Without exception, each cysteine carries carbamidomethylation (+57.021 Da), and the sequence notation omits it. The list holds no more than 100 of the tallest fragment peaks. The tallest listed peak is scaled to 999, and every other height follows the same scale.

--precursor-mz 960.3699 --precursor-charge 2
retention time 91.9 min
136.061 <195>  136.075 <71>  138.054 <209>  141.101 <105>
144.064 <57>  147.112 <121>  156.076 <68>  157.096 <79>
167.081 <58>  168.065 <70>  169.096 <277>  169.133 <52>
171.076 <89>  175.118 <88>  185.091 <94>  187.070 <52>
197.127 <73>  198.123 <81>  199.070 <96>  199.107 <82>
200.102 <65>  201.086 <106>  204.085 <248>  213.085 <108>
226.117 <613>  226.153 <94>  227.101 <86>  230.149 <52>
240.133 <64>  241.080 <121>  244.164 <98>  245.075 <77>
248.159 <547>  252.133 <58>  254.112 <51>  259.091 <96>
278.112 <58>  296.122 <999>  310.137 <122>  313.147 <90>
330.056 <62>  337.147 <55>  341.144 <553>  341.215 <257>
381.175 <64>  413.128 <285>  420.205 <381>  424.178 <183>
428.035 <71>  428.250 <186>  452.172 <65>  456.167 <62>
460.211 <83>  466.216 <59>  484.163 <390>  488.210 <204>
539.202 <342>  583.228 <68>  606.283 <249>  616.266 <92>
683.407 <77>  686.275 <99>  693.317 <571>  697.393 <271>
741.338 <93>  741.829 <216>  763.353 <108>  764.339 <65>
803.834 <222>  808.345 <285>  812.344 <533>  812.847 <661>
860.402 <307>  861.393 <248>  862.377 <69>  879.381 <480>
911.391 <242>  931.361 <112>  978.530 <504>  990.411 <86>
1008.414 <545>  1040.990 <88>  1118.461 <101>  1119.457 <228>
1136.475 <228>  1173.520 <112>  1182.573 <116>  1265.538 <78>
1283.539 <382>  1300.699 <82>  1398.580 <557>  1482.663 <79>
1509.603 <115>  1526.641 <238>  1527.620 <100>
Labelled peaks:
ion	m/z
y1	147.112
internal-AD	187.070
internal-PQ-CO	198.123
b2-H3PO4	199.070
internal-EP-CO	199.107
internal-EA	201.086
internal-PQ	226.117
internal-EP	227.101
y2-H2O	230.149
y2	248.159
b3-H3PO4	296.122
internal-PQD	341.144
y4	420.205
b4-H3PO4	424.178
internal-PQDF	488.210
b5-H3PO4	539.202
y5	606.283
internal-PQDFQ	616.266
b6-H3PO4	686.275
y6	693.317
y14-NH3 2+	803.834
y7	808.345
y14 2+	812.344
y14 2+ iso1	812.847
y8	879.381
y9-H2O	990.411
y9	1008.414
y10-H2O	1118.461
y10-NH3	1119.457
y10	1136.475
y11-H2O	1265.538
y11	1283.539
y12	1398.580
y13-NH3	1509.603
y13	1526.641
Top hit: S[Phospho]EPQDFQEADSWGDTK - 99%
Elemental formula: C78H111N20O35P
Monoisotopic mass: 1918.7258 Da
Mass error: -0.3 ppm
Explained intensity: 58%
Backbone bonds with an ion: 13 of 15
Precursor neutral mass: 1918.725 Da
Order not shown by the fragments: S1-E2, G13-D14

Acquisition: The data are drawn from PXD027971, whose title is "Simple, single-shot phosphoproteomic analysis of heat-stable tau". The study covers Macaca mulatta and Rattus norvegicus. Sample conditions: material: dorsolateral prefrontal cortex; time: 7 years of age; age group: young; extract: heat-stable fraction, TiO2 phosphopeptide enrichment. Proteolysis: trypsin. The instrument was Q Exactive.